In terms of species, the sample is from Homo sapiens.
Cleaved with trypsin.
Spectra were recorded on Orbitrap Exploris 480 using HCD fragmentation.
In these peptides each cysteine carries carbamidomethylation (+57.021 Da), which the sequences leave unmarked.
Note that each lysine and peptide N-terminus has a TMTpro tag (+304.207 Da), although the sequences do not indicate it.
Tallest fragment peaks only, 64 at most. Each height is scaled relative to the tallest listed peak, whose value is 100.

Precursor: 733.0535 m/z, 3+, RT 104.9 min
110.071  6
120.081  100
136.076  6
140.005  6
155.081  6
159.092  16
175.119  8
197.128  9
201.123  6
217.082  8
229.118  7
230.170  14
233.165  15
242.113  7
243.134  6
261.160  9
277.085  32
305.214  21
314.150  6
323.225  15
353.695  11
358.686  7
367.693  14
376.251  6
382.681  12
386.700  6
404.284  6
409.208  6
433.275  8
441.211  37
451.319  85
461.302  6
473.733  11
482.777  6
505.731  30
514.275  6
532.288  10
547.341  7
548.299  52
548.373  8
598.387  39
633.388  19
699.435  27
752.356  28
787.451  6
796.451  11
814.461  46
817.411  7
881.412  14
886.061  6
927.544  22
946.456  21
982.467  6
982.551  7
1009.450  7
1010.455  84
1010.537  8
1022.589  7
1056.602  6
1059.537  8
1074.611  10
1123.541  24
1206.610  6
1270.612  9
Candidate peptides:
1. QDWM(+15.99)ELFIDTFK (very strong)
PTMs: oxidation on M4
Mass error: -1.6 ppm
Bond coverage: 10 of 11
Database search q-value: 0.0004
Organism: Homo sapiens
Ion assignments: 120.081 imm F, 159.092 imm W, 201.123 int ID-CO, 217.082 int DT, 229.118 int ID, 233.165 int LF-CO, 243.134 int EL, 261.160 int LF, 277.085 int M(+15.99)E, 305.214 intact tag, 433.275 b1+, 451.319 y1+, 548.299 b2+, 598.387 y2+, 699.435 y3+, 796.451 y4-H2O+, 814.461 y4+, 817.411 b4-CH4SO+, 881.412 b4+, 927.544 y5+, 946.456 b5-CH4SO+, 982.467 a5+, 1010.455 b5+, 1056.602 y6-H2O+, 1059.537 b6-CH4SO+, 1074.611 y6+, 1123.541 b6+, 1206.610 b7-CH4SO+, 1270.612 b7+